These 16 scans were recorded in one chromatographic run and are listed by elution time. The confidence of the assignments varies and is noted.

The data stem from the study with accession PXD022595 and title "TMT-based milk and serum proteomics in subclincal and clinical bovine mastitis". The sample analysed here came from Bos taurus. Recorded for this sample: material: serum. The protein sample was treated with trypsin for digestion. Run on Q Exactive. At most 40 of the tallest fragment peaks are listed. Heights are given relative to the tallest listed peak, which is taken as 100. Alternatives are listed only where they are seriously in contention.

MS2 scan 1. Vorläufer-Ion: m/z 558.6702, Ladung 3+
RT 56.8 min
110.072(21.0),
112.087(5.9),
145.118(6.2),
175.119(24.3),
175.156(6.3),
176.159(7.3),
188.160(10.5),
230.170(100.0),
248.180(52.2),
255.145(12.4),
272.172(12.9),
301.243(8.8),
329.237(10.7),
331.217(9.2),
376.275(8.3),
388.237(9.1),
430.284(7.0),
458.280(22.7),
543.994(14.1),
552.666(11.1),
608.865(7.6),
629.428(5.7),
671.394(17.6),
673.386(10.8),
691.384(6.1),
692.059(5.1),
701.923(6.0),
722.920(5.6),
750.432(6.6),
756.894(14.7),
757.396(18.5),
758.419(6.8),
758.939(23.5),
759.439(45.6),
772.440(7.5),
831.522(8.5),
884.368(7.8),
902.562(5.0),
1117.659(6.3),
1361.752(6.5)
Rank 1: (tmt)-VEVNTATTK(tmt)PR
Est. probability: 0.99
Mass error: +0.6 ppm
Bonds covered: 9 of 10
From protein: Ig-like domain-containing protein (A0A3Q1M3L6)
Precursor neutral mass: 1672.989 Da
Identified fragments: imm R-NH3 at 112.09; y1 at 175.12; intact tag at 230.17; y2-NH3 at 255.15; y2 at 272.17; a1 at 301.24; b1 at 329.24; a2 at 430.28; b2 at 458.28; prec-H2O+++ at 552.67; y9++ at 608.87; y3 at 629.43; b4 at 671.39; y10++ at 673.39; b9++ at 701.92; b5 at 772.44; y5 at 831.52; y6 at 902.56; y8 at 1117.66

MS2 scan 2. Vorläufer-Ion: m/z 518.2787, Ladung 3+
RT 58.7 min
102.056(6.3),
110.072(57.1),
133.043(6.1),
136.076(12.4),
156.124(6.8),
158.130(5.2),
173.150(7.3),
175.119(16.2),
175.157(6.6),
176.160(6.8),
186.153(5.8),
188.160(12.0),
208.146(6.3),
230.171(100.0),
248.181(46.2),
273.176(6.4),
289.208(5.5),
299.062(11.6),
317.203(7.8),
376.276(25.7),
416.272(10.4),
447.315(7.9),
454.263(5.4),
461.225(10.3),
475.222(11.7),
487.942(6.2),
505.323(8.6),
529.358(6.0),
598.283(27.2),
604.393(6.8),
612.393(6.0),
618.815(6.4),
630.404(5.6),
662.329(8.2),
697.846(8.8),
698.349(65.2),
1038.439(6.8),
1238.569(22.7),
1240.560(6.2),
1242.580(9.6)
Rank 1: (tmt)-SHC(cam)IAEVEK(tmt) and a sodium ion in place of a proton (+21.982 Da), position not fixed by the fragments
Est. probability: 0.90
From protein: Albumin (ALB, P02769)
Precursor neutral mass: 1551.814 Da
Identified fragments: imm E at 102.06; imm H at 110.07; imm C(cam) at 133.04; intact tag at 230.17; a1 at 289.21; b1 at 317.20; y1 at 376.28; b2 at 454.26; b6++ at 475.22; y2 at 505.32; y3 at 604.39; y8++ at 618.82

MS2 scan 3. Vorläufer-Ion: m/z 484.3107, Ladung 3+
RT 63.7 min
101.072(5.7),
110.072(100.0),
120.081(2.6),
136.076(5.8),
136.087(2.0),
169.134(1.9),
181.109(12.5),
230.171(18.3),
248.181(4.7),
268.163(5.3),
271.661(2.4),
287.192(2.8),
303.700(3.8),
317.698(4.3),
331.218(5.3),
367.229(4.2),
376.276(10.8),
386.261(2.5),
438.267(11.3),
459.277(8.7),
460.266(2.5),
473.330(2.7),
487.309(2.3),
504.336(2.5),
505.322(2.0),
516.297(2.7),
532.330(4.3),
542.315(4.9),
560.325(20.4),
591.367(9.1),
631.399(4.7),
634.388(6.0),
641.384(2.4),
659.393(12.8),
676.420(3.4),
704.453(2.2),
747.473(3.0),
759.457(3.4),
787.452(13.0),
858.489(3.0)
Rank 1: (tmt)-HAPVLISQK(tmt)
Est. probability: 0.99
Mass error: +2.0 ppm
Bonds covered: 8 of 8
From protein: Complement component C9 (C9, Q3MHN2)
Precursor neutral mass: 1449.910 Da
Identified fragments: imm Q at 101.07; imm H at 110.07; intact tag at 230.17; b3++ at 268.16; b4++ at 317.70; b1 at 367.23; y1 at 376.28; b2 at 438.27; y2-NH3 at 487.31; y2 at 504.34; y3 at 591.37; b4 at 634.39; y4 at 704.45; b5 at 747.47

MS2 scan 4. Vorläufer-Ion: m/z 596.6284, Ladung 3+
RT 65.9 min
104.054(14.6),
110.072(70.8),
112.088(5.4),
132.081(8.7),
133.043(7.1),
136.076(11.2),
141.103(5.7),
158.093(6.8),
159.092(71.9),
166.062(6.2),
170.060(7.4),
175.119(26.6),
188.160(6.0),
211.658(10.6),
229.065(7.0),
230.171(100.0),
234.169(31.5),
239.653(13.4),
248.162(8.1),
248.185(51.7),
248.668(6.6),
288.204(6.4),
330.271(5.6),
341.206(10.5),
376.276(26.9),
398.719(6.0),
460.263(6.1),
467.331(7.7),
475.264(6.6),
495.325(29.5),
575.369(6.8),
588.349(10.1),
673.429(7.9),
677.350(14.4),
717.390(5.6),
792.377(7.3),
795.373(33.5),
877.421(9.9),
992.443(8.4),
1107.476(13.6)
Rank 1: K(tmt)HWDDC(cam)ELNVSR
Est. probability: 0.60
Competing matches: (tmt)-KHWDDC(cam)ELNVSR [0.35]
Precursor neutral mass: 1786.863 Da
Identified fragments, taking the likeliest candidate: imm H at 110.07; imm R-NH3 at 112.09; imm C(cam) at 133.04; y1-NH3 at 158.09; imm W at 159.09; y1 at 175.12; intact tag at 230.17; b2-NH3++ at 239.65; a1 at 330.27; b3++ at 341.21; b4++ at 398.72; a2 at 467.33; y4 at 475.26; b2 at 495.33; y5 at 588.35; y6 at 717.39; y7 at 877.42; y8 at 992.44; y9 at 1107.48

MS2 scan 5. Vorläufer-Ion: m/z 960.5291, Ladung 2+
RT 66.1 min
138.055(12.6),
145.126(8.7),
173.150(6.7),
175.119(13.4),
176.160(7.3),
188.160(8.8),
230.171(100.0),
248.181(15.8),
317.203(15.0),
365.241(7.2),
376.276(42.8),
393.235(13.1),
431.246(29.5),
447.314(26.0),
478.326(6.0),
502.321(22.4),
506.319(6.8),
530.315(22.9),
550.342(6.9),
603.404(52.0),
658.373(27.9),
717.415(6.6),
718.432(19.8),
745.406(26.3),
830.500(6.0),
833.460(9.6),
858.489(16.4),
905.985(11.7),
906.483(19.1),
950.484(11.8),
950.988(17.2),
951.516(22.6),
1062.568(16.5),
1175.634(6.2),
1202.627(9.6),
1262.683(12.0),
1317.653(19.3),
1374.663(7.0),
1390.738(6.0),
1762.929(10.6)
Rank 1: (tmt)-SNVQSLTQDDGVAK(tmt)
Est. probability: 0.99
Mass error: +3.7 ppm
Bonds covered: 12 of 13
From protein: Complement C3 (C3, Q2UVX4)
Precursor neutral mass: 1919.044 Da
Identified fragments: intact tag at 230.17; b1 at 317.20; y1 at 376.28; b2 at 431.25; y2 at 447.31; a3 at 502.32; b3 at 530.32; y4 at 603.40; b4 at 658.37; a5 at 717.42; y5 at 718.43; b5 at 745.41; a6 at 830.50; y6 at 833.46; b6 at 858.49; prec-H2O++ at 951.52; y8 at 1062.57; b9 at 1202.63; y10 at 1262.68; b10 at 1317.65; b11 at 1374.66; y11 at 1390.74

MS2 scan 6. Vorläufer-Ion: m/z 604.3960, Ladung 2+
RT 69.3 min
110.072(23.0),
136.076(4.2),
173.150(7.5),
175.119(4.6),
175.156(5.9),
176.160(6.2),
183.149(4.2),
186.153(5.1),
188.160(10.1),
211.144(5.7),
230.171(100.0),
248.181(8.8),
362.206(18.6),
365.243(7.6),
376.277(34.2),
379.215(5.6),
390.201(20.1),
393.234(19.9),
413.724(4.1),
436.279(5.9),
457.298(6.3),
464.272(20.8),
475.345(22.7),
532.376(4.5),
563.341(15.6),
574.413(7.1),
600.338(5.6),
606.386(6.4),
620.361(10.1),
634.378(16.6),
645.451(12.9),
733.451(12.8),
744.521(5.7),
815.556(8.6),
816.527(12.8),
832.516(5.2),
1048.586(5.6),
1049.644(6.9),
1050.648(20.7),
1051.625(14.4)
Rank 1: (tmt)-YAVAVVK(tmt)
Est. probability: 0.99
Mass error: +2.7 ppm
Bonds covered: 6 of 6
Precursor neutral mass: 1206.777 Da
Identified fragments: imm Y at 136.08; intact tag at 230.17; a1 at 365.24; y1 at 376.28; b1 at 393.23; a2 at 436.28; b2 at 464.27; y2 at 475.35; b3 at 563.34; y3 at 574.41; a4 at 606.39; b4 at 634.38; y4 at 645.45; b5 at 733.45; y5 at 744.52; y6 at 815.56; b6 at 832.52

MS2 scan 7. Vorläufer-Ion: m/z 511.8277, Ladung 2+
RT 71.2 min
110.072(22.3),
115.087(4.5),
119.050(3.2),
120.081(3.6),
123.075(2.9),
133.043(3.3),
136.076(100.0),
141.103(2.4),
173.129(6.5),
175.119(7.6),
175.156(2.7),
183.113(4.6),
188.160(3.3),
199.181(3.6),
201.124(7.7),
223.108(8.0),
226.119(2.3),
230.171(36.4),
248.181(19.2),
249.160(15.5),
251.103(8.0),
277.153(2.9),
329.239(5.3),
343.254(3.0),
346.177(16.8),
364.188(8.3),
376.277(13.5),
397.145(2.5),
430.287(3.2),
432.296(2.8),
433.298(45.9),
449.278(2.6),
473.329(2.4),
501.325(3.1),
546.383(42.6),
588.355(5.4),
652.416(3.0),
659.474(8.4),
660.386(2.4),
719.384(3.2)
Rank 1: ISYIIGK(tmt)
Est. probability: 0.98
Mass error: +3.3 ppm
Bonds covered: 5 of 6
From protein: Complement C3 (C3, Q2UVX4)
Precursor neutral mass: 1021.641 Da
Identified fragments: imm Y at 136.08; a2 at 173.13; b2-H2O at 183.11; b2 at 201.12; int SY-CO at 223.11; intact tag at 230.17; int YI-CO at 249.16; int SY at 251.10; int YI at 277.15; b3-H2O at 346.18; b3 at 364.19; y1 at 376.28; y2 at 433.30; y3 at 546.38; y4 at 659.47

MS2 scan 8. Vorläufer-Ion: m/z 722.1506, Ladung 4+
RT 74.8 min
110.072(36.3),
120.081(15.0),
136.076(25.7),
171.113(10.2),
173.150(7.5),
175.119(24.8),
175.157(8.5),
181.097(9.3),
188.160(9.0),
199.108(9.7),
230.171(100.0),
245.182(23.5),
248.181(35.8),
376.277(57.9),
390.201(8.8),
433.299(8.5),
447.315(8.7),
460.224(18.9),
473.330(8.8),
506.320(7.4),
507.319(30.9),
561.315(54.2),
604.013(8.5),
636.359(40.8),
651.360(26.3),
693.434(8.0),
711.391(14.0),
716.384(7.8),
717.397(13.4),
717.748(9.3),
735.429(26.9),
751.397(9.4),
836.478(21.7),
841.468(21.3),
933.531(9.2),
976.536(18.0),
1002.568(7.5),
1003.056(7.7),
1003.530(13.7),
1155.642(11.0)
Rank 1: (tmt)-C(cam)PSRPWK(tmt)PVN(deam)GVNPTVEMK(tmt) as its M+1 isotope
Est. probability: 0.90
Bonds covered: 8 of 18
Precursor neutral mass: 2884.573 Da (M+1 peak)
Identified fragments: int PT-CO at 171.11; int PT-H2O at 181.10; int PT at 199.11; intact tag at 230.17; y1 at 376.28; b1 at 390.20; y2 at 507.32; b10+++ at 561.32; y3 at 636.36; b13+++ at 651.36; b15+++ at 717.40; y4 at 735.43; y5 at 836.48; b10++ at 841.47; y6 at 933.53; b13++ at 976.54

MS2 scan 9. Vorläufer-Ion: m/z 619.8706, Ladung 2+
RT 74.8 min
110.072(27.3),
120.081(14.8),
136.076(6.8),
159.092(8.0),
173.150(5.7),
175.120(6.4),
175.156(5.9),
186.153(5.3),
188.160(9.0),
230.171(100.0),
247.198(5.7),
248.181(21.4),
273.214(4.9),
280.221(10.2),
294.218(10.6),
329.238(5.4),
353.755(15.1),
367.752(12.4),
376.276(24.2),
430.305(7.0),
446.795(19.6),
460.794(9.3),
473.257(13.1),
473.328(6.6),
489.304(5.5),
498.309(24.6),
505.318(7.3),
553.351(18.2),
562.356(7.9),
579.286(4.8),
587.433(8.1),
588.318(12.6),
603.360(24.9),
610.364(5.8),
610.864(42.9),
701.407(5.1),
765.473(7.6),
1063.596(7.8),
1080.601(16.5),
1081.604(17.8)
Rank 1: (tmt)-AGDFLEK(tmt) as its M+1 isotope
Est. probability: 0.45
Precursor neutral mass: 1237.727 Da (M+1 peak)
Identified fragments: imm F at 120.08; intact tag at 230.17; a1 at 273.21; y1 at 376.28; b3 at 473.26; y2 at 505.32; prec-H2O++ at 610.36; prec-H2O++ M+1 at 610.86; y4 at 765.47

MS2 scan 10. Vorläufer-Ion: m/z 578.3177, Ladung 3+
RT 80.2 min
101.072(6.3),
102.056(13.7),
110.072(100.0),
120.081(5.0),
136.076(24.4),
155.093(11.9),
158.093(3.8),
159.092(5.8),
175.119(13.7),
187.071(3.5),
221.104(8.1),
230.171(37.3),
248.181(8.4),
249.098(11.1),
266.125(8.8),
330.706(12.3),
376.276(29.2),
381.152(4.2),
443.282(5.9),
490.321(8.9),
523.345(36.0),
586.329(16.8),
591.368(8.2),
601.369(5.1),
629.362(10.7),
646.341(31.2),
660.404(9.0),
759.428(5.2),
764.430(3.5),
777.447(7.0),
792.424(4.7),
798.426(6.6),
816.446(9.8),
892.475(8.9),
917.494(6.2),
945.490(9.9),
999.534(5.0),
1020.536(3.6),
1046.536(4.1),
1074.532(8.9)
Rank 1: (tmt)-GVGWYQQVPGSGLR
Est. probability: 0.80
Precursor neutral mass: 1731.931 Da
Identified fragments: imm Q at 101.07; imm Y at 136.08; y1-NH3 at 158.09; imm W at 159.09; y1 at 175.12; intact tag at 230.17; b3 at 443.28; y6 at 586.33; a4 at 601.37; b4 at 629.36; a5 at 764.43; b5 at 792.42

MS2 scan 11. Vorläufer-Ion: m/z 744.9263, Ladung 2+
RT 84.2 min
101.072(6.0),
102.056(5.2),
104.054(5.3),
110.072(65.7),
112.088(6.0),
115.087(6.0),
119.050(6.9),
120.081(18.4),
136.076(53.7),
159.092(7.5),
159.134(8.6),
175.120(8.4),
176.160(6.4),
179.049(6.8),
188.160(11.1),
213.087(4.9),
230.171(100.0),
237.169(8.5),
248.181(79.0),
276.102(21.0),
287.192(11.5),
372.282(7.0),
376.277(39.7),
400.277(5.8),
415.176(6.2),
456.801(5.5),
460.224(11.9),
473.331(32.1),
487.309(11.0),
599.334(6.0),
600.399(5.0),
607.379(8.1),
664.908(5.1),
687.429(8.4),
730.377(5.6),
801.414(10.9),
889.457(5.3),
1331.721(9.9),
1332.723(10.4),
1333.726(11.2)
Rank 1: (tmt)-GLSISVTGIRPC(cam)
Est. probability: 0.90
Mass error: +3.2 ppm
Bonds covered: 7 of 11
From protein: Complement component C7 (C7, Q29RQ1)
Precursor neutral mass: 1487.838 Da
Identified fragments: imm R-NH3 at 112.09; y1 at 179.05; intact tag at 230.17; y2 at 276.10; b1 at 287.19; a2 at 372.28; b2 at 400.28; y3-NH3 at 415.18; b3 at 487.31; b4 at 600.40; b10++ at 607.38; b5 at 687.43; y8 at 889.46

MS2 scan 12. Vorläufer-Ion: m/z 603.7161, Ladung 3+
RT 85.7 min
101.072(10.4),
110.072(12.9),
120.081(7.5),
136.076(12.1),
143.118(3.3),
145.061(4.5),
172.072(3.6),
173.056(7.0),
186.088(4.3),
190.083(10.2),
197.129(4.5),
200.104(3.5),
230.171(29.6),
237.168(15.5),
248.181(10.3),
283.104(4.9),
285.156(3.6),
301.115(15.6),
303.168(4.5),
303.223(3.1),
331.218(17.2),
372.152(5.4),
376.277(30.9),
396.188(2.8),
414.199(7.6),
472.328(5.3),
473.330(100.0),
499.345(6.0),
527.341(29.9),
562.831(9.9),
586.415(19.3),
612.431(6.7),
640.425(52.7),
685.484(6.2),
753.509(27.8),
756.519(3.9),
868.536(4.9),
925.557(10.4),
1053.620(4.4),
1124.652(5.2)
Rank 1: (tmt)-TPVILN(deam)GQAVLPK(tmt)
Est. probability: 0.99
Mass error: +4.8 ppm
Bonds covered: 11 of 12
From protein: Complement factor H (CFH, Q28085)
Precursor neutral mass: 1808.126 Da
Identified fragments: imm Q at 101.07; int N(deam)G-CO at 145.06; int N(deam)G at 173.06; int GQ at 186.09; int PV at 197.13; int QA at 200.10; intact tag at 230.17; y2++ at 237.17; int N(deam)GQ at 301.12; a1 at 303.22; b1 at 331.22; int N(deam)GQA at 372.15; y1 at 376.28; int LN(deam)GQ at 414.20; y2 at 473.33; a3 at 499.35; b3 at 527.34; y3 at 586.42; a4 at 612.43; b4 at 640.43; y4 at 685.48; b5 at 753.51; y5 at 756.52; b6 at 868.54; b7 at 925.56; b8 at 1053.62; b9 at 1124.65

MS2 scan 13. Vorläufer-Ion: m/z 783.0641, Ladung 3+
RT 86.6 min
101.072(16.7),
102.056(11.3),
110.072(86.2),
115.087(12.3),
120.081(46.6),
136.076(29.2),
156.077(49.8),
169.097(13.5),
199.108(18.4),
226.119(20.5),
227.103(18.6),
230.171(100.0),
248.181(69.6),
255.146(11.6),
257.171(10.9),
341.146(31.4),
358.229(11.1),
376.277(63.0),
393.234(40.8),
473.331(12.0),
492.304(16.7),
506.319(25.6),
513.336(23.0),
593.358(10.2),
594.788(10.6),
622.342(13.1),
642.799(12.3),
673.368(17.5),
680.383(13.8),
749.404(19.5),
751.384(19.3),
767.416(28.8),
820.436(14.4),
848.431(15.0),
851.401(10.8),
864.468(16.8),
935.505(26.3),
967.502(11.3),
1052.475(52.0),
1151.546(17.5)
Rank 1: (tmt)-QTYEEGDVVQFFC(cam)HK(tmt) as its M+2 isotope
Est. probability: 0.99
Bonds covered: 10 of 14
From protein: Coagulation factor XIII B chain (F13B, Q2TBQ1)
Precursor neutral mass: 2346.170 Da (M+2 peak)
Identified fragments: imm Q at 101.07; imm E at 102.06; imm H at 110.07; imm F at 120.08; imm Y at 136.08; intact tag at 230.17; y2++ at 257.17; b1 at 358.23; y1 at 376.28; y2 at 513.34; b3 at 622.34; y3 at 673.37; b4 at 751.38; y4 at 820.44; y5 at 967.50; b7 at 1052.48; b8 at 1151.55

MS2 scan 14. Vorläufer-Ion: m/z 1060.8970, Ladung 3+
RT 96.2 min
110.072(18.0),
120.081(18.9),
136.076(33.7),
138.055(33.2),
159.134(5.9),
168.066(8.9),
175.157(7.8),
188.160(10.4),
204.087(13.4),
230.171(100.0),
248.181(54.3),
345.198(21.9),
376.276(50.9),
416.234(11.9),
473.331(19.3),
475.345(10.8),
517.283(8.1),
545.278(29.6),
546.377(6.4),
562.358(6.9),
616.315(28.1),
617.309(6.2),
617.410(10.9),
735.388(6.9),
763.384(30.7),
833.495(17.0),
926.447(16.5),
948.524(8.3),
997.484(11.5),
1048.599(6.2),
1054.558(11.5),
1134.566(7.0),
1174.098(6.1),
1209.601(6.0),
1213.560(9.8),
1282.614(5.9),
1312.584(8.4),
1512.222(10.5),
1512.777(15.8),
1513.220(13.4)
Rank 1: (tmt)-DAEAFYASEVLSTNFK(tmt)DSEAAVK(tmt) as its M+1 isotope
Est. probability: 0.98
Bonds covered: 13 of 22
Precursor neutral mass: 3179.669 Da (M+1 peak)
Identified fragments: imm F at 120.08; imm Y at 136.08; intact tag at 230.17; b1 at 345.20; y1 at 376.28; b2 at 416.23; y2 at 475.35; a3 at 517.28; b3 at 545.28; y3 at 546.38; b4 at 616.32; a5 at 735.39; b5 at 763.38; y6 at 833.50; b6 at 926.45; y7 at 948.52; b7 at 997.48; prec-H2O+++ at 1054.56; b17++ at 1174.10; b9 at 1213.56

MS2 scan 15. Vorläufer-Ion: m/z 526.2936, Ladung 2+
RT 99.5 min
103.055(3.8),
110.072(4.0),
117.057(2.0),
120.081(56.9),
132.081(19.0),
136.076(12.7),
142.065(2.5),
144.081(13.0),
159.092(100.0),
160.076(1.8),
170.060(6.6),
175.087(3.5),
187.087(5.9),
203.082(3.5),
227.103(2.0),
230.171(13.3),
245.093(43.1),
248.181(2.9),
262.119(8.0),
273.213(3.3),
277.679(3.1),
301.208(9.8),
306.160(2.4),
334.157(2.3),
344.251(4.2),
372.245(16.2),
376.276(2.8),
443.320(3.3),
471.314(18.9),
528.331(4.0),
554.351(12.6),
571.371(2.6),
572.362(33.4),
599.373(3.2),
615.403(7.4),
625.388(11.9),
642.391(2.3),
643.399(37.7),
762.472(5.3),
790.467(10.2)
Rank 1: (tmt)-AAVTAFWG
Est. probability: 0.99
Mass error: +2.4 ppm
Bonds covered: 6 of 7
From protein: Hemoglobin subunit beta (HBB, P02070)
Precursor neutral mass: 1050.573 Da
Identified fragments: imm F at 120.08; imm W at 159.09; intact tag at 230.17; y2 at 262.12; a1 at 273.21; b1 at 301.21; int FW-CO at 306.16; int FW at 334.16; a2 at 344.25; b2 at 372.25; a3 at 443.32; b3 at 471.31; b4-H2O at 554.35; b4 at 572.36; a5 at 615.40; b5-H2O at 625.39; b5 at 643.40; a6 at 762.47; b6 at 790.47

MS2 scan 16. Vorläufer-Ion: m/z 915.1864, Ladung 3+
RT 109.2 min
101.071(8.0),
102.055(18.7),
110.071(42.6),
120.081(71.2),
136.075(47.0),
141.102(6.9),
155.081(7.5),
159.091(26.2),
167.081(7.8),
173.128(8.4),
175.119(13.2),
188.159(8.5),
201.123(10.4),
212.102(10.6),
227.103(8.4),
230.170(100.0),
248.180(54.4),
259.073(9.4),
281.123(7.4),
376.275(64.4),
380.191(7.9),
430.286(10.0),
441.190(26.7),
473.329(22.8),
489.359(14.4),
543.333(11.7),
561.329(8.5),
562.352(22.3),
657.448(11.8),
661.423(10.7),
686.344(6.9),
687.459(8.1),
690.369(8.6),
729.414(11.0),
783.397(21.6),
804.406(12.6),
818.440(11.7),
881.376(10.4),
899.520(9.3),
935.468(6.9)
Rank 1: (tmt)-ALEWVGGISSRGTTYYNPALK(tmt) as its M+2 isotope
Est. probability: 0.55
Precursor neutral mass: 2742.537 Da (M+2 peak)
Identified fragments: imm E at 102.06; imm Y at 136.08; imm W at 159.09; intact tag at 230.17; y1 at 376.28; y2 at 489.36; b3 at 543.33; y4 at 657.45; b4 at 729.41